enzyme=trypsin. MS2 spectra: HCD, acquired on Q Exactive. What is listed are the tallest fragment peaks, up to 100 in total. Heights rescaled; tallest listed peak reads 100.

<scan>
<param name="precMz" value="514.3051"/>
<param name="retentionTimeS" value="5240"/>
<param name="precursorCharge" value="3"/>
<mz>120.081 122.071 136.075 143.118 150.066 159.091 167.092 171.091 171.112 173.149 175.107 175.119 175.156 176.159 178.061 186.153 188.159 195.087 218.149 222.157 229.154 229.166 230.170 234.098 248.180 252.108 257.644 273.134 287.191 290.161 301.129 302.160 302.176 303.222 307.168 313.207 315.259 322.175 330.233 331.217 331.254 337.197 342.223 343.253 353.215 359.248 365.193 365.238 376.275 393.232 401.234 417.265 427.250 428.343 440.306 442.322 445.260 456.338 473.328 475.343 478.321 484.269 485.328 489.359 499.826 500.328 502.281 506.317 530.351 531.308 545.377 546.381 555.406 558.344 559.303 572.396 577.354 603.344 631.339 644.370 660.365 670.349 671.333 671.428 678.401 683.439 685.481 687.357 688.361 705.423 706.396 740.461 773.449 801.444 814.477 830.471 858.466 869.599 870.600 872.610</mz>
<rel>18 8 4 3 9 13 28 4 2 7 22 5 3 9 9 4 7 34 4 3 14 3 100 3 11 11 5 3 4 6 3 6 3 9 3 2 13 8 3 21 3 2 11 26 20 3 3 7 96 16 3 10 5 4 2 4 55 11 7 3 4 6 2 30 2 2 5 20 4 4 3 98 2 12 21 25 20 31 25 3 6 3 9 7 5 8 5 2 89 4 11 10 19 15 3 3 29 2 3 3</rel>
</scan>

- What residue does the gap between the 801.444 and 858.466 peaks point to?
  The gap is 57.022, which matches glycine (G), residue mass 57.021.

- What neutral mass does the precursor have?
  That works out to 1539.893 Da: (m/z − 1.00728) × 3.

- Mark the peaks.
  y1 (376.275); y2 (489.359); y3 (546.381); y4 (683.439); y4(2+) (342.223); y5 (740.461); b1 (331.217); b2 (445.260); b3 (631.339); b4 (688.361); b5 (801.444); b6 (858.466); y1-NH3 (359.248); b2-H2O (427.250); b4-H2O (670.349); b4-NH3 (671.333); a1 (303.222); a2 (417.265); a3 (603.344); a4 (660.365); a5 (773.449); a6 (830.471); int GI-CO (143.118); int GH-CO (167.092); int GI (171.112); int GH (195.087); int GHG (252.108); int NW-CO (273.134); int NW (301.129); int GIGH (365.193); immonium W (159.091); whole tag (230.170)

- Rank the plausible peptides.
  (tmt)-TNWGIGHGIK(tmt) (very strong)

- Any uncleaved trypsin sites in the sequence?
  No missed cleavages.